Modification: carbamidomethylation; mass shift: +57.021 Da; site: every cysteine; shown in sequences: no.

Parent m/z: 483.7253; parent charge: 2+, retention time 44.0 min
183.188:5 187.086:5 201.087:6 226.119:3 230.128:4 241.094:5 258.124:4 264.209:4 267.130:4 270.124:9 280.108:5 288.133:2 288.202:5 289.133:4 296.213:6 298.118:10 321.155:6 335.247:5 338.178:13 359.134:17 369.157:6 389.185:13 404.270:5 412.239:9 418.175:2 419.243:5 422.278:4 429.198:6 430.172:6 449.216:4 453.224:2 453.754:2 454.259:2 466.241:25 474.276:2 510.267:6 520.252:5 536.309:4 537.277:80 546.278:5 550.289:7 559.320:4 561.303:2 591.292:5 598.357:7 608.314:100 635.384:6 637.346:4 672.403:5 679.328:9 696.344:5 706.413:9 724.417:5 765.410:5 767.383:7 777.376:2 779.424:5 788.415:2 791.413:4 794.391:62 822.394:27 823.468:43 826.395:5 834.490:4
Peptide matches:
  (carb)-EWAAQYR (0.99)
Error: +0.5 ppm
Share of listed intensity explained: 53%
Backbone bonds with an ion: 5 of 6
Order not fixed by the main ion series: Y6-R7
Interpreted peaks: {"WA-CO internal": 230.128, "WA internal": 258.124, "y2-NH3": 321.155, "y2": 338.178, "b2": 359.134, "y6-NH3++": 389.185, "b3": 430.172, "y3-NH3": 449.216, "y3": 466.241, "y4-NH3": 520.252, "y4": 537.277, "y5-NH3": 591.292, "y5": 608.314, "y6": 794.391}

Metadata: Origin (species): Homo sapiens. The enzyme used for digestion was trypsin. Fragmented by HCD.